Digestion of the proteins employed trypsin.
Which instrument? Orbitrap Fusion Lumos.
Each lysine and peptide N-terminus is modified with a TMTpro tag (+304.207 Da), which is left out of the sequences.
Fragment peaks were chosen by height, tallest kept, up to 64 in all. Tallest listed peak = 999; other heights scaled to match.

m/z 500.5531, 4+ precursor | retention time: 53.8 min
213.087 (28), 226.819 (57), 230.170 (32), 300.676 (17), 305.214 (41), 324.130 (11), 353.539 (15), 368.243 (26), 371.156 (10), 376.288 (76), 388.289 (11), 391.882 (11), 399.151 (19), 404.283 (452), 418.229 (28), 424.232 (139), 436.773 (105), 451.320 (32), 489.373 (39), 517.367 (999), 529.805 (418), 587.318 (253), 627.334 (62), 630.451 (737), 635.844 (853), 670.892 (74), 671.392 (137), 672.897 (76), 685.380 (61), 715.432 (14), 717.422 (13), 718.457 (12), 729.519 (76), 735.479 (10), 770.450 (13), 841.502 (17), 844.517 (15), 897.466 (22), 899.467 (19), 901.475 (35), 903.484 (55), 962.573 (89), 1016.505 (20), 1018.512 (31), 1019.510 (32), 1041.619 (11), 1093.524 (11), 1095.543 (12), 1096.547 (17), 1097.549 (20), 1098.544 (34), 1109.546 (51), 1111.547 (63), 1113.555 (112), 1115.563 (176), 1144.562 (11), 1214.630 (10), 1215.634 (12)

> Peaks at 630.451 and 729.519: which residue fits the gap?
A residue mass of 99.068, that of valine (V), matches the observed gap of 99.068.

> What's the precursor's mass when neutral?
First m/z − 1.00728, then × 4: 1998.183 Da.

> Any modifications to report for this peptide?
The answer is no.

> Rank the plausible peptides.
VIIVPDGEHAGKR (confidence 99%)

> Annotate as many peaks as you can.
213.087 (internal-PD) | 305.214 (intact tag) | 324.130 (internal-GEH) | 353.539 (y7+++) | 368.243 (y4++) | 376.288 (a1) | 391.882 (y8+++) | 399.151 (internal-PDGE) | 404.283 (b1) | 424.232 (y9+++) | 436.773 (y5++) | 489.373 (a2) | 517.367 (b2) | 529.805 (y7++) | 587.318 (y8++) | 627.334 (y9-NH3++) | 630.451 (b3) | 635.844 (y9++) | 685.380 (y10++) | 718.457 (y4-NH3) | 729.519 (b4) | 735.479 (y4)

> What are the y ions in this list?
y4, y5, y7, y8, y9 and y10.

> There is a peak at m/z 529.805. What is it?
What appears at m/z 529.805 is y7++, namely the last 7 residues (GEHAGKR), charge 2+.

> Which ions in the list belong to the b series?
b1, b2, b3 and b4.